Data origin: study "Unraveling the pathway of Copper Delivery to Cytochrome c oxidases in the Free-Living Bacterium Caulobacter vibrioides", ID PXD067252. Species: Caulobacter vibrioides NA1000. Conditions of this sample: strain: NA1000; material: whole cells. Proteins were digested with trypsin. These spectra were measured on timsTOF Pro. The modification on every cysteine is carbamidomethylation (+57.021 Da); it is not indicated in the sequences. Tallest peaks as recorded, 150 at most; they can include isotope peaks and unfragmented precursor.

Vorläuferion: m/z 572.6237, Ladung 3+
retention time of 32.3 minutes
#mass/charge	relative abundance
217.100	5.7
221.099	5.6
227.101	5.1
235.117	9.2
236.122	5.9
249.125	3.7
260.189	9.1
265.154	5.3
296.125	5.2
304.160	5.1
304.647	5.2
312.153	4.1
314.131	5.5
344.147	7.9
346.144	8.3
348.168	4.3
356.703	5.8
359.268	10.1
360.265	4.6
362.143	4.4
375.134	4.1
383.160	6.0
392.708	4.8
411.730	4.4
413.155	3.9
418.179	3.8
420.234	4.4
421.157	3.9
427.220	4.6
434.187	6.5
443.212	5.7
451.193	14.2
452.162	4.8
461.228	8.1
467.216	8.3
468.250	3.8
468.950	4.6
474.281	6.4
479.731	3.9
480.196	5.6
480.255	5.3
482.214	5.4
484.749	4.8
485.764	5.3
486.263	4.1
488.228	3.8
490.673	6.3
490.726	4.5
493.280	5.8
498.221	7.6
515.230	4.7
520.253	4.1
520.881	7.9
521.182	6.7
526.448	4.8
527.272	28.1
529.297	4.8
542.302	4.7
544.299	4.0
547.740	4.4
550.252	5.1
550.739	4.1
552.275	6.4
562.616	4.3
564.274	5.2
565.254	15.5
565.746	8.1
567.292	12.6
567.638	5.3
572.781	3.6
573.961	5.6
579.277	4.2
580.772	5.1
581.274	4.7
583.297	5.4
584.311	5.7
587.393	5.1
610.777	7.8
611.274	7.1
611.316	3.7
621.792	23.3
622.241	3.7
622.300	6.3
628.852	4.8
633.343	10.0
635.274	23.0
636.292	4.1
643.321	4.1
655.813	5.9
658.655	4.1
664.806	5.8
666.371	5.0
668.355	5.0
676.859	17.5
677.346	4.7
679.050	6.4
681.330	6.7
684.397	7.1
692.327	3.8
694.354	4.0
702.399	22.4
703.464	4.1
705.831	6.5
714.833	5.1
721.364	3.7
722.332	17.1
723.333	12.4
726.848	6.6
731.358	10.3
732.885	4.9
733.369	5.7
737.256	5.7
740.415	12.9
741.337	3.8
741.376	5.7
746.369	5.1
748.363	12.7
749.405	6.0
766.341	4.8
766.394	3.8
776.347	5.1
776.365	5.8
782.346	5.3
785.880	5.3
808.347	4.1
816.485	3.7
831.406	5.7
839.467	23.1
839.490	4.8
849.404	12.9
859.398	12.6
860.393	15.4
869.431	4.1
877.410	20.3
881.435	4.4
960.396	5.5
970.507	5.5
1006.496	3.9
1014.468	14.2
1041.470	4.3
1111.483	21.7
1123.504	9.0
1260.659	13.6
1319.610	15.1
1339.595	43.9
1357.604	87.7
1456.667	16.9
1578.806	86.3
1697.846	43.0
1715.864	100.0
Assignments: internal PE at 227.10, b2 at 235.12, internal DID at 344.15, b3-H2O at 346.14, y3 at 359.27, y7-NH3²⁺ at 411.73, y7²⁺ at 420.23, internal PSLE at 427.22, internal DIDV at 443.21, b4 at 451.19, y8²⁺ at 484.75, internal PESPS at 498.22, internal PSLEH at 564.27, b10²⁺ at 565.25, b11²⁺ at 621.79, y11²⁺ at 633.34, b6 at 635.27, y12-NH3²⁺ at 668.36, y12²⁺ at 676.86, y6-H2O at 684.40, y6 at 702.40, y13²⁺ at 741.38, b7 at 748.36, b14-H2O²⁺ at 776.37, y7 at 839.47, b8-H2O at 859.40, b8 at 877.41, b9 at 1014.47, b10-H2O at 1111.48, b12-H2O at 1339.60, b12 at 1357.60, b13 at 1456.67, y14 at 1578.81, p at 1715.86
Interpretation: HPESPSLEHDIDVLK
Reliability: 99%
Next best: none
PTMs: none
Matched intensity: 48%
Bonds covered: 12 of 14
Protein's organism: Caulobacter vibrioides